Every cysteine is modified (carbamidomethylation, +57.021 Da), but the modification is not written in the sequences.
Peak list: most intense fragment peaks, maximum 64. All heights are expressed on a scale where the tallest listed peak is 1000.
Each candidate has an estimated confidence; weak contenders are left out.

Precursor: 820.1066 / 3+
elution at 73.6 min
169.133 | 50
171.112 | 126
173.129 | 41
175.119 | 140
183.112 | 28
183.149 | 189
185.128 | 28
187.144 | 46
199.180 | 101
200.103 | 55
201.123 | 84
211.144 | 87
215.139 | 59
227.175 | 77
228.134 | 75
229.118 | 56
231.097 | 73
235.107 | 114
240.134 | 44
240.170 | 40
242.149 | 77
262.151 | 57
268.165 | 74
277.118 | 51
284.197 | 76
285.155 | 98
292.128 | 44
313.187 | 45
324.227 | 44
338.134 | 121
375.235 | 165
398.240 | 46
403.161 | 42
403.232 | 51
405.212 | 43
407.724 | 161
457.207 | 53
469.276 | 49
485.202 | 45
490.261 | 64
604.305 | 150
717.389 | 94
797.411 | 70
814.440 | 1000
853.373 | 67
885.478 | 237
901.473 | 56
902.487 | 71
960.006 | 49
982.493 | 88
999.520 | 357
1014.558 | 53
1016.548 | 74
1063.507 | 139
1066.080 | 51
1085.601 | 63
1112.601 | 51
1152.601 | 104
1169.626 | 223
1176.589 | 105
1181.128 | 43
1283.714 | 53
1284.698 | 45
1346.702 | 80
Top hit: LGN(deam)FEAYGPILLGLNAPINDLSR
How sure: 0.55
Lower-ranked matches: none
Measured neutral mass: 2457.298 Da
Fragment matches:
171.112  b2
173.129  int. LS-CO
175.119  y1
183.112  int. LS-H2O
183.149  int. PI-CO
199.180  int. IL-CO
201.123  int. LS
211.144  int. PI
227.175  int. IL
228.134  int. LN
229.118  int. DL
235.107  int. AY
262.151  y2
268.165  int. GPI
277.118  int. FE
284.197  int. LLG
285.155  int. GLN
292.128  int. AYG
324.227  int. PIL
375.235  y3
398.240  int. LGLN
407.724  y7^2+
490.261  y4
604.305  y5
717.389  y6
797.411  y7-NH3
814.440  y7
853.373  b8
885.478  y8
982.493  y9-NH3
999.520  y9
1063.507  b10
1112.601  y10
1152.601  y11-NH3
1169.626  y11
1176.589  b11
1346.702  b13

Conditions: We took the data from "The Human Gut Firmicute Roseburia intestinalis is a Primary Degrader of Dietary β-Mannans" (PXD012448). organism=Roseburia intestinalis L1-82. The protein sample was treated with trypsin for digestion. The instrument in this experiment was Q Exactive; ions were fragmented by HCD.